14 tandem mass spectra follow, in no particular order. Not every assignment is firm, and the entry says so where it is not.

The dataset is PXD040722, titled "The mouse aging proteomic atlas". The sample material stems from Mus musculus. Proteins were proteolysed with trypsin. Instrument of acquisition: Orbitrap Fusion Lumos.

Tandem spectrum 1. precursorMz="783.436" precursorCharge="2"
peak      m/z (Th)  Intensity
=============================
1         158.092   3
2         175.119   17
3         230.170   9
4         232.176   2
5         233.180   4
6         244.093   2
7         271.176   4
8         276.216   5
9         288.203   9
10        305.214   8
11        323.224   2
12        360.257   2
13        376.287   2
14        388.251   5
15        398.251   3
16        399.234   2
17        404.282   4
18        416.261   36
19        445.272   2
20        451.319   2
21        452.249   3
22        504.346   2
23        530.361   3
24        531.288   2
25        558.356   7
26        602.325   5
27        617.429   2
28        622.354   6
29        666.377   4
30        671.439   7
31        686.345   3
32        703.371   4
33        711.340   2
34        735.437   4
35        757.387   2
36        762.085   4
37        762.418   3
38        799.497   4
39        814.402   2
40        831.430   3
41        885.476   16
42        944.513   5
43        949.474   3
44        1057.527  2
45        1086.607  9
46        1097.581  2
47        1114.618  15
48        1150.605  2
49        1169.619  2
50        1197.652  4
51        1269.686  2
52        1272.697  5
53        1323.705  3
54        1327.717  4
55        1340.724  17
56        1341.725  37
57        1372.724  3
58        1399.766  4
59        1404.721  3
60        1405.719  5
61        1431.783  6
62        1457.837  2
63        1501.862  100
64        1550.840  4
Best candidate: (tmtpro)-M(ox)GLIQTADQLR
How sure: 99%
Competing matches: n/a
Share of listed intensity explained: 36%
Order taken from the database: G2-L3
Peak assignments: 158.092 y1-NH3; 175.119 y1; 271.176 y2-NH3; 288.203 y2; 305.214 whole tag; 398.251 y3-H2O; 399.234 y3-NH3; 416.261 y3; 445.272 b2-CH4SO; 452.249 b1; 531.288 y4; 558.356 b3-CH4SO; 602.325 y5; 622.354 b3; 671.439 b4-CH4SO; 686.345 y6-NH3; 703.371 y6; 735.437 b4; 799.497 b5-CH4SO; 814.402 y7-NH3; 831.430 y7; 944.513 y8; 1086.607 b8-CH4SO; 1114.618 y10; 1150.605 b8

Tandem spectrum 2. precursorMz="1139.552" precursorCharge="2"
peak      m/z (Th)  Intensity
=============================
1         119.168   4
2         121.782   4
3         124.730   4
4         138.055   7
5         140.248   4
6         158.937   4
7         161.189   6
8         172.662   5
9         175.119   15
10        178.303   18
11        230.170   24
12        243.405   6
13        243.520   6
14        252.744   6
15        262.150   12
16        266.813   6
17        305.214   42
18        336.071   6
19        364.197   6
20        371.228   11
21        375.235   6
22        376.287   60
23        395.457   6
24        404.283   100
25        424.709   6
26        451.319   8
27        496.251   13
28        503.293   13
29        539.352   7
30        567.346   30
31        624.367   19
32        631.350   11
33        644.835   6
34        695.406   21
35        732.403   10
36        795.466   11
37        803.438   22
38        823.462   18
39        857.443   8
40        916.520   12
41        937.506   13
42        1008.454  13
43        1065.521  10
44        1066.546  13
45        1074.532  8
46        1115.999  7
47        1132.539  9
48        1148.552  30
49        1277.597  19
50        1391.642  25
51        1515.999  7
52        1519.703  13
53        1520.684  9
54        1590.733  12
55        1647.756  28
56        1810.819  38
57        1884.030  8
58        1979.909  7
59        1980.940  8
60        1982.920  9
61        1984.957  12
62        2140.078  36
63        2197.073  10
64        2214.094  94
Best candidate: [+304.2071]-VYGAQNEM[+15.9949]C[+45.9877]LATQQLSR
How sure: 90%
Competing matches: n/a
Peak assignments: 175.119 y1; 262.150 y2; 305.214 whole tag; 375.235 y3; 376.287 a1; 404.283 b1; 503.293 y4; 539.352 a2; 567.346 b2; 624.367 b3; 631.350 y5; 695.406 b4; 732.403 y6; 795.466 a5; 803.438 y7; 823.462 b5; 916.520 y8; 937.506 b6; 1065.521 y9; 1066.546 b7; 1148.552 y10-CH4SO; 1277.597 y11-CH4SO; 1391.642 y12-CH4SO; 1519.703 y13-CH4SO; 1590.733 y14-CH4SO; 1647.756 b12; 1810.819 y16-CH4SO

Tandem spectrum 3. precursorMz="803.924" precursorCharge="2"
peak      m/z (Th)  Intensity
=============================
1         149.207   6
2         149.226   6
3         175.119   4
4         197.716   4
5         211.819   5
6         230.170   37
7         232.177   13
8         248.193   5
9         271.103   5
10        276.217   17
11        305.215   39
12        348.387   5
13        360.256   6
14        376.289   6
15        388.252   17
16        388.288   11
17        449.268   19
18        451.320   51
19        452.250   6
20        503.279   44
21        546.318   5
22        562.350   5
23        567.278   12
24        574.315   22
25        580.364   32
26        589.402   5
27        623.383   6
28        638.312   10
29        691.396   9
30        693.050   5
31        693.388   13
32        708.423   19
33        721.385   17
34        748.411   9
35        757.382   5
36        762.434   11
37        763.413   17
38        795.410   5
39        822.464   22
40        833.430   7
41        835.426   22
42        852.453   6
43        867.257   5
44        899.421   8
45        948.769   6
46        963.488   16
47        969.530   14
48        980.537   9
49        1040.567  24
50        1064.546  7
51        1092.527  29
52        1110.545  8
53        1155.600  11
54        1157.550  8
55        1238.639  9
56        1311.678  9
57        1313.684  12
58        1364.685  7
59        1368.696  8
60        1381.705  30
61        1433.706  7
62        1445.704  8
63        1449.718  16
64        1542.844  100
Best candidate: (tmtpro)-M(ox)DAFNQEK(tmtpro)
How sure: 99%
Competing matches: n/a
Share of listed intensity explained: 45%
Order taken from the database: none
Peak assignments: 305.215 whole tag; 451.320 y1; 452.250 b1; 503.279 b2-CH4SO; 562.350 y2-H2O; 567.278 b2; 574.315 b3-CH4SO; 580.364 y2; 638.312 b3; 691.396 y3-NH3; 708.423 y3; 721.385 b4-CH4SO; 795.410 parent-NH3(2+); 822.464 y4; 835.426 b5-CH4SO; 899.421 b5; 963.488 b6-CH4SO; 969.530 y5; 1040.567 y6; 1092.527 b7-CH4SO; 1155.600 y7

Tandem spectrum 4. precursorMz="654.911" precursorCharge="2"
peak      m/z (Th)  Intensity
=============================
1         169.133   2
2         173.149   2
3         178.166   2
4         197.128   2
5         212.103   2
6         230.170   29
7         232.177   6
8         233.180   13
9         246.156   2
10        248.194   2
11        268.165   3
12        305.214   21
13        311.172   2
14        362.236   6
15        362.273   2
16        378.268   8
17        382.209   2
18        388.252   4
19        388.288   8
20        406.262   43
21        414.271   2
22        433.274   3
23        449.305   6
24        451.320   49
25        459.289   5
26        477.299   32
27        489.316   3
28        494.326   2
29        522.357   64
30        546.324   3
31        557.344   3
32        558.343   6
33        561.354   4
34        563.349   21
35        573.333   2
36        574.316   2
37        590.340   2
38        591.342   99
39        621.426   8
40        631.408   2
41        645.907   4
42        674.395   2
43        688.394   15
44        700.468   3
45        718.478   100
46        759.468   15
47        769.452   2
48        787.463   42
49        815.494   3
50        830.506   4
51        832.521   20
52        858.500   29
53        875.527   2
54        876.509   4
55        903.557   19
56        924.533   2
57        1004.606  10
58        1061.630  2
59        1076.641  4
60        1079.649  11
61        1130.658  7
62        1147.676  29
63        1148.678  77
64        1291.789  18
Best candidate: (tmtpro)-TANPVAK(tmtpro)
How sure: 99%
Competing matches: n/a
Share of listed intensity explained: 70%
Order taken from the database: none
Peak assignments: 169.133 internal-PV-CO; 197.128 internal-PV; 212.103 internal-NP; 268.165 internal-PVA; 305.214 whole tag; 311.172 internal-NPV; 378.268 a1; 382.209 internal-ANPV; 406.262 b1; 449.305 a2; 451.320 y1; 459.289 b2-H2O; 477.299 b2; 522.357 y2; 563.349 a3; 573.333 b3-H2O; 574.316 b3-NH3; 591.342 b3; 621.426 y3; 645.907 parent-H2O(2+); 688.394 b4; 700.468 y4-H2O; 718.478 y4; 759.468 a5; 769.452 b5-H2O; 787.463 b5; 815.494 y5-NH3; 830.506 a6; 832.521 y5; 858.500 b6; 903.557 y6

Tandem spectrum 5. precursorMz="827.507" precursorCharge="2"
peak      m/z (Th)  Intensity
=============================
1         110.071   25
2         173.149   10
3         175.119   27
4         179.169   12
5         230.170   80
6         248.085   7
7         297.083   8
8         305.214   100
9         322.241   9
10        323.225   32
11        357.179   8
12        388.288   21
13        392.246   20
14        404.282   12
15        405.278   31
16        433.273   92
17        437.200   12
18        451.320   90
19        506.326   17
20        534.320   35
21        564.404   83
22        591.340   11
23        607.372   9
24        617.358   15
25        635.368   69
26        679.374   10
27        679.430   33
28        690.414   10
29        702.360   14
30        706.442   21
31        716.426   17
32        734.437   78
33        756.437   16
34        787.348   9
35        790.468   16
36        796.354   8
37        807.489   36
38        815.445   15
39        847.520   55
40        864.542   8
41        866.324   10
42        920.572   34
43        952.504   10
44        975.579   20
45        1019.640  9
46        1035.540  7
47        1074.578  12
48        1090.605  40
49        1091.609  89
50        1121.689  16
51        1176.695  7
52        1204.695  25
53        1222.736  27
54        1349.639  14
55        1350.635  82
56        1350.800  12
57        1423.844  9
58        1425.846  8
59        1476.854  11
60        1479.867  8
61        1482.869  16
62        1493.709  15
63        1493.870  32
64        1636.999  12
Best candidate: (tmtpro)-QTTVIQDLK(tmtpro)
How sure: 99%
Competing matches: n/a
Share of listed intensity explained: 53%
Order taken from the database: none
Peak assignments: 305.214 whole tag; 357.179 internal-IQD; 405.278 a1; 433.273 b1; 451.320 y1; 506.326 a2; 534.320 b2; 564.404 y2; 607.372 a3; 617.358 b3-H2O; 635.368 b3; 679.430 y3; 706.442 a4; 716.426 b4-H2O; 734.437 b4; 790.468 y4-NH3; 807.489 y4; 847.520 b5; 920.572 y5; 975.579 b6; 1019.640 y6; 1090.605 b7

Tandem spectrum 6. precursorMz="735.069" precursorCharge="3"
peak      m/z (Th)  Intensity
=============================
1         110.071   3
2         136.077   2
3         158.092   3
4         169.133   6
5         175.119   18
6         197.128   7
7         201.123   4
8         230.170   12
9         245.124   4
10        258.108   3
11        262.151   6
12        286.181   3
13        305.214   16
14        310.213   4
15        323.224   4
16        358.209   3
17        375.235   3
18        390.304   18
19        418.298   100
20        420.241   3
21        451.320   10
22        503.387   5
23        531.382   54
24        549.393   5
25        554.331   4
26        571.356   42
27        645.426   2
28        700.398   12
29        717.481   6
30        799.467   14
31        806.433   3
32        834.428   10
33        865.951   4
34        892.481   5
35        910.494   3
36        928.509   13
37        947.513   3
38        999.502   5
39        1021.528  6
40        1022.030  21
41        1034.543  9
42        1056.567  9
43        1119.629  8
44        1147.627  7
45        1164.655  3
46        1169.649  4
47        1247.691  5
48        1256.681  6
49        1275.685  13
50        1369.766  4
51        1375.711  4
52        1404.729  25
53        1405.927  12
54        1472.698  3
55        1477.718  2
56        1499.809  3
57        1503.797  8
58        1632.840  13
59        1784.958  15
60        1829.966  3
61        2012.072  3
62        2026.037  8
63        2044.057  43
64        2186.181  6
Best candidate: (tmtpro)-DREEISLQEVEPVISR
How sure: 99%
Competing matches: n/a
Share of listed intensity explained: 43%
Order taken from the database: R2-E4, P12-V13
Peak assignments: 158.092 y1-NH3; 175.119 y1; 245.124 y2-NH3; 262.151 y2; 286.181 y5(2+); 305.214 whole tag; 310.213 internal-PVI; 358.209 y3-NH3; 375.235 y3; 420.241 b1; 554.331 y5-NH3; 571.356 y5; 700.398 y6; 799.467 y7; 806.433 a4; 834.428 b4; 892.481 y15(2+); 910.494 y8-H2O; 928.509 y8; 947.513 b5; 1034.543 b6; 1056.567 y9; 1119.629 a7; 1147.627 b7; 1169.649 y10; 1247.691 a8; 1256.681 y11; 1275.685 b8; 1369.766 y12; 1404.729 b9; 1503.797 b10; 1632.840 b11

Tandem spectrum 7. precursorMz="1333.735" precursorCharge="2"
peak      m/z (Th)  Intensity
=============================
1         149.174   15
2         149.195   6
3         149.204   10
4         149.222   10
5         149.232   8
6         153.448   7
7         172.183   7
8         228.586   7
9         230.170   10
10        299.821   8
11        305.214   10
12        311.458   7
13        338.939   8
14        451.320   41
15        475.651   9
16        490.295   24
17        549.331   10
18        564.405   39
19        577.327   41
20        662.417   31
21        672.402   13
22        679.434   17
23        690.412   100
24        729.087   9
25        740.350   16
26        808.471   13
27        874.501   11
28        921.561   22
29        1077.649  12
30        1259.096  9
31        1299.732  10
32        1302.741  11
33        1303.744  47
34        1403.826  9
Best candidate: (tmtpro)-GQSLPSVM(ox)GSVPEGVLEDIK(tmtpro)
How sure: 99%
Competing matches: n/a
Share of listed intensity explained: 73%
Order taken from the database: G1-Q2, P5-S6, V7-V11, P12-E13, G14-V15
Peak assignments: 305.214 whole tag; 451.320 y1; 490.295 b2; 549.331 a3; 564.405 y2; 577.327 b3; 662.417 a4; 672.402 b4-H2O; 679.434 y3; 690.412 b4; 808.471 y4; 874.501 b6; 921.561 y5; 1077.649 y7; 1299.732 b11-CH4SO; 1303.744 y9

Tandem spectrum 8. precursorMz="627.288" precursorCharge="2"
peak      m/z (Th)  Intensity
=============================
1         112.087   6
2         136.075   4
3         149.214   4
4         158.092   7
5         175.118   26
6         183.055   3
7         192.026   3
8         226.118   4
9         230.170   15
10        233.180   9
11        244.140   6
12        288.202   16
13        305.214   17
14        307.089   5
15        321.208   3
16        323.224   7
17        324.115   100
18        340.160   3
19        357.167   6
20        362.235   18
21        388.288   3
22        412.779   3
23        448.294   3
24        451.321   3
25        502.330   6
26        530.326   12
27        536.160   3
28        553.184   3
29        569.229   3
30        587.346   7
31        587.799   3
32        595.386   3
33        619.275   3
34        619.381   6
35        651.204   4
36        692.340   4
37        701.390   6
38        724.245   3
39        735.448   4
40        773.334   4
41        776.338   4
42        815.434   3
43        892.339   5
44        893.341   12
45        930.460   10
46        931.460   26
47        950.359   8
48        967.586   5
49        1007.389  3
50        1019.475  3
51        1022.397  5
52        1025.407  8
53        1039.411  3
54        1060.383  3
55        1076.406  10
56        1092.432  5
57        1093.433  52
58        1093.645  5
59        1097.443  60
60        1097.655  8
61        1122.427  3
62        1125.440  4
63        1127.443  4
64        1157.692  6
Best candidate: [+304.2071]-GPAGNNDC[+45.9877]R
How sure: 90%
Competing matches: n/a
Peak assignments: 112.087 imm. R-NH3; 158.092 y1-NH3; 175.118 y1; 226.118 internal-PAG; 305.214 whole tag; 307.089 y2-NH3; 324.115 y2; 340.160 internal-PAGN; 362.235 b1; 502.330 a3; 530.326 b3; 536.160 y4-NH3; 553.184 y4; 569.229 internal-PAGNND; 587.346 b4; 701.390 b5; 724.245 y6; 815.434 b6; 892.339 y8; 930.460 b7

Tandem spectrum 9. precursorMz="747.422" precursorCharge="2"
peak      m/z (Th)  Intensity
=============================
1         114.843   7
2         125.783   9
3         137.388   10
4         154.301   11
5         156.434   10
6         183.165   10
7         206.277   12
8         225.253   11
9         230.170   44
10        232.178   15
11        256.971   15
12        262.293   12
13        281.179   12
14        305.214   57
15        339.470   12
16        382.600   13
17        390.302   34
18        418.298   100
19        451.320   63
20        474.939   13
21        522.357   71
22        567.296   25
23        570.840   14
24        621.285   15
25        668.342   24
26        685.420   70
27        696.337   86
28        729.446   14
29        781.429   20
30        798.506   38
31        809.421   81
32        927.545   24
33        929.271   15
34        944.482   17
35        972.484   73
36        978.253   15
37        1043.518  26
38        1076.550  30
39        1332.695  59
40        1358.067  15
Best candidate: [+304.2071]-LC[+45.9877]ELYAK[+304.2071]
How sure: 45%
Competing matches: [+304.2071]-IC[+45.9877]ELYAK[+304.2071] (45%)
These differ only by I and L, which have the same mass.
Peak assignments under the best match: 305.214 whole tag; 390.302 a1; 418.298 b1; 451.320 y1; 522.357 y2; 567.296 b2; 668.342 a3; 685.420 y3; 696.337 b3; 781.429 a4; 798.506 y4; 809.421 b4; 927.545 y5; 972.484 b5; 1043.518 b6; 1076.550 y6

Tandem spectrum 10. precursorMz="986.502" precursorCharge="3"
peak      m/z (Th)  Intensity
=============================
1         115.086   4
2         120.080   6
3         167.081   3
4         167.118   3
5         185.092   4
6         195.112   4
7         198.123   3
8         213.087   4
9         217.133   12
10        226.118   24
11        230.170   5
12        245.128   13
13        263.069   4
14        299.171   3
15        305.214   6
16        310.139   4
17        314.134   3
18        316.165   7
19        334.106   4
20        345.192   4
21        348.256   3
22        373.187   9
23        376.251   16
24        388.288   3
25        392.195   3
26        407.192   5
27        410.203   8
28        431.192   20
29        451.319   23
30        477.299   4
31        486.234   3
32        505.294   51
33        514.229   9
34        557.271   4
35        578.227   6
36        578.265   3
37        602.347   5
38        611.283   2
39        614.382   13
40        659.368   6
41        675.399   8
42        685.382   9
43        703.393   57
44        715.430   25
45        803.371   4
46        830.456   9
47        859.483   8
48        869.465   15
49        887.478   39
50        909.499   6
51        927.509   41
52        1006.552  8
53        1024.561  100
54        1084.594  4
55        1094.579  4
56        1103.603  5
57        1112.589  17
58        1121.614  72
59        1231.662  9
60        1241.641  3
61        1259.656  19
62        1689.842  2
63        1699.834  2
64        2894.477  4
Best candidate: (tmtpro)-AEPTPSPQFPFADM(ox)PPPDTYK(tmtpro)
How sure: 99%
Competing matches: n/a
Share of listed intensity explained: 93%
Order taken from the database: P5-S6, P7-Q8, P10-D13
Peak assignments: 120.080 imm. F; 167.081 internal-PS-H2O; 167.118 internal-PP-CO; 185.092 internal-PS; 195.112 internal-PP; 198.123 internal-PQ-CO; 213.087 internal-PD; 217.133 internal-FP-CO; 226.118 internal-PQ; 245.128 internal-FP; 263.069 internal-DM(ox); 305.214 whole tag; 310.139 internal-PPD; 314.134 internal-PDT; 316.165 internal-PFA; 334.106 internal-ADM(ox); 348.256 a1; 373.187 internal-PQF; 376.251 b1; 392.195 internal-FPF; 407.192 internal-PPPD; 410.203 internal-PSPQ; 431.192 internal-PFAD; 451.319 y1; 477.299 a2; 505.294 b2; 557.271 internal-PSPQF; 578.227 internal-PFADM(ox); 602.347 b3; 614.382 y2; 675.399 a4; 685.382 b4-H2O; 703.393 b4; 715.430 y3; 830.456 y4; 859.483 a6; 869.465 b6-H2O; 887.478 b6; 909.499 y5-H2O; 927.509 y5; 1006.552 y6-H2O; 1024.561 y6; 1084.594 a8; 1094.579 b8-H2O; 1103.603 y7-H2O; 1112.589 b8; 1121.614 y7; 1231.662 a9; 1241.641 b9-H2O; 1259.656 b9; 1689.842 b13

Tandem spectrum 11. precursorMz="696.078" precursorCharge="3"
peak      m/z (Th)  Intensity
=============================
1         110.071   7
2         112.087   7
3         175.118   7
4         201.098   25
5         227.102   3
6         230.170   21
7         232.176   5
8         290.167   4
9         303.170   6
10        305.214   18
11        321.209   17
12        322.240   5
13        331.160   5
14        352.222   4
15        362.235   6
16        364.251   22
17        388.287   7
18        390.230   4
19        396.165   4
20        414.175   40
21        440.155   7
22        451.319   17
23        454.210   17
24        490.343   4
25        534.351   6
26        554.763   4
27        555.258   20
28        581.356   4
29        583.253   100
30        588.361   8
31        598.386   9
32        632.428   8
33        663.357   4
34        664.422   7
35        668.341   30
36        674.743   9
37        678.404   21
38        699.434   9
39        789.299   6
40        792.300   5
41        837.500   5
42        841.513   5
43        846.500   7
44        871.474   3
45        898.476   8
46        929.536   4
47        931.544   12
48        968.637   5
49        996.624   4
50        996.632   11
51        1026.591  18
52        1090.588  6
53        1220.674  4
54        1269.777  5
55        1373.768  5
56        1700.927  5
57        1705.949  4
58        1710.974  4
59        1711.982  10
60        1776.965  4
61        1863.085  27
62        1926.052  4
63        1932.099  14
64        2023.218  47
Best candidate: (tmtpro)-GTTK(tmtpro)PM(ox)FTFK(tmtpro)
How sure: 90%
Competing matches: n/a
Share of listed intensity explained: 17%
Order taken from the database: T2-K4, P5-M6
Peak assignments: 305.214 whole tag; 362.235 b1; 451.319 y1; 581.356 y2-NH3; 598.386 y2; 674.743 parent-CH4SO(3+); 699.434 y3; 846.500 y4; 929.536 y5-CH4SO; 968.637 a4; 996.632 b4; 1026.591 y6-CH4SO; 1090.588 y6

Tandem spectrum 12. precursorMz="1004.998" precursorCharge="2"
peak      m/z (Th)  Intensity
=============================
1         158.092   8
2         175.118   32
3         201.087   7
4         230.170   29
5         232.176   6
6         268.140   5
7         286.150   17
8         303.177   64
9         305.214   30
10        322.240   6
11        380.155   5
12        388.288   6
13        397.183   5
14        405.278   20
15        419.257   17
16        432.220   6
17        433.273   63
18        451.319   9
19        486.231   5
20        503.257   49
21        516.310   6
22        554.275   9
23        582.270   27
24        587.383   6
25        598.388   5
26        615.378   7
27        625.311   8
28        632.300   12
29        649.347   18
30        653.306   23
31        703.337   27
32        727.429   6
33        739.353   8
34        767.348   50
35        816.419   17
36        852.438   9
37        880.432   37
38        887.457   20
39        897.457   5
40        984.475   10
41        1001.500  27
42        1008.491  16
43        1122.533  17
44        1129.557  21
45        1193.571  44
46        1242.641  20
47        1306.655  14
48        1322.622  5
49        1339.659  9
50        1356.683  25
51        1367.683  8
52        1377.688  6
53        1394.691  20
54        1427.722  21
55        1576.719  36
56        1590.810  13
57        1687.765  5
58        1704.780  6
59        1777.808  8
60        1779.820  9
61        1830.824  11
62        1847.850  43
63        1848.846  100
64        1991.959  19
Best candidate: [+304.2071]-QC[+45.9877]ANLQNAIAEAEQR
How sure: 90%
Competing matches: n/a
Peak assignments: 158.092 y1-NH3; 175.118 y1; 201.087 internal-AE; 286.150 y2-NH3; 303.177 y2; 305.214 whole tag; 405.278 a1; 432.220 y3; 433.273 b1; 486.231 y4-NH3; 503.257 y4; 554.275 a2; 582.270 b2; 625.311 a3; 632.300 y5; 653.306 b3; 703.337 y6; 739.353 a4; 767.348 b4; 816.419 y7; 852.438 a5; 880.432 b5; 887.457 y8; 984.475 y9-NH3; 1001.500 y9; 1008.491 b6; 1122.533 b7; 1129.557 y10; 1193.571 b8; 1242.641 y11; 1306.655 b9; 1339.659 y12-NH3; 1356.683 y12; 1377.688 b10; 1427.722 y13; 1576.719 y14

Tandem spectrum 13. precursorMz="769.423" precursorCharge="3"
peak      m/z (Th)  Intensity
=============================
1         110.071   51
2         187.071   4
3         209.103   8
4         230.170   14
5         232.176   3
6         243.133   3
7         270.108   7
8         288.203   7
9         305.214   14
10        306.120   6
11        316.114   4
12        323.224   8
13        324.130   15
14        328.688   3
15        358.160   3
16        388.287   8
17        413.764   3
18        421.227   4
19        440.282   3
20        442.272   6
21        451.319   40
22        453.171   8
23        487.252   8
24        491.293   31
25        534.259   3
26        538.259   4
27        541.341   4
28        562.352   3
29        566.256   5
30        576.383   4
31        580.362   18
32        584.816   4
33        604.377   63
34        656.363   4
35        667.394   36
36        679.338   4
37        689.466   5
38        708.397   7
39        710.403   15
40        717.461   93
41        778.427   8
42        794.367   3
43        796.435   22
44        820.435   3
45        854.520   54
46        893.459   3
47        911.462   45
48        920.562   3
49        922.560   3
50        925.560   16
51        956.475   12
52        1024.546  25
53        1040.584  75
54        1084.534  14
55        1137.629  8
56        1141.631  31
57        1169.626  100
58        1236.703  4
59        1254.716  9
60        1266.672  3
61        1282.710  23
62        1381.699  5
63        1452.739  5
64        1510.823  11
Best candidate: (tmtpro)-WIIHADELLDESEK(tmtpro)
How sure: 99%
Competing matches: n/a
Share of listed intensity explained: 83%
Order taken from the database: none
Peak assignments: 110.071 imm. H; 187.071 internal-AD; 209.103 internal-HA; 243.133 internal-EL; 305.214 whole tag; 316.114 internal-ADE; 324.130 internal-HAD; 358.160 internal-DEL; 451.319 y1; 453.171 internal-HADE; 491.293 b1; 562.352 y2-H2O; 576.383 a2; 580.362 y2; 604.377 b2; 667.394 y3; 689.466 a3; 717.461 b3; 778.427 y4-H2O; 796.435 y4; 820.435 b11(2+); 854.520 b4; 893.459 y5-H2O; 911.462 y5; 925.560 b5; 1024.546 y6; 1040.584 b6; 1137.629 y7; 1141.631 a7; 1169.626 b7; 1254.716 a8; 1266.672 y8; 1282.710 b8; 1381.699 y9; 1452.739 y10; 1510.823 b10

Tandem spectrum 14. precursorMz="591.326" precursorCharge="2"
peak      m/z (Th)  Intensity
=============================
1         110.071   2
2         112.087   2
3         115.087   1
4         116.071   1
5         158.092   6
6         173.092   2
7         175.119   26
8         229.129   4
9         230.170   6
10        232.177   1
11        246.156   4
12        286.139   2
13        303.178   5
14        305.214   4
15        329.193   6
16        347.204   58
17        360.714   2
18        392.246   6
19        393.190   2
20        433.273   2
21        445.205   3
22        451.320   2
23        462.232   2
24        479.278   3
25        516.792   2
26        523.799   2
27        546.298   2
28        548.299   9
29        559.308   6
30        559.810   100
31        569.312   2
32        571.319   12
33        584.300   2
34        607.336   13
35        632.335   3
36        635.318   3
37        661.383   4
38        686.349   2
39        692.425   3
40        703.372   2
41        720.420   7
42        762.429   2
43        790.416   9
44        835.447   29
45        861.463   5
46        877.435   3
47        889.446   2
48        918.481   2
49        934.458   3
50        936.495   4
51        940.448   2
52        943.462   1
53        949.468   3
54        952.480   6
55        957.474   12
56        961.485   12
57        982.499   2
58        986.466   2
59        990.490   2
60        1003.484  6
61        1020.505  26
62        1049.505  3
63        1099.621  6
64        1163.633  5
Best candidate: (tmtpro)-SSAGLDTAR
How sure: 99%
Competing matches: n/a
Share of listed intensity explained: 40%
Order taken from the database: none
Peak assignments: 112.087 imm. R-NH3; 158.092 y1-NH3; 175.119 y1; 229.129 y2-NH3; 246.156 y2; 286.139 internal-GLD; 305.214 whole tag; 329.193 y3-H2O; 347.204 y3; 392.246 b1; 445.205 y4-NH3; 462.232 y4; 479.278 b2; 607.336 b4; 632.335 y6; 686.349 y7-NH3; 692.425 a5; 703.372 y7; 720.420 b5; 835.447 b6; 918.481 b7-H2O; 936.495 b7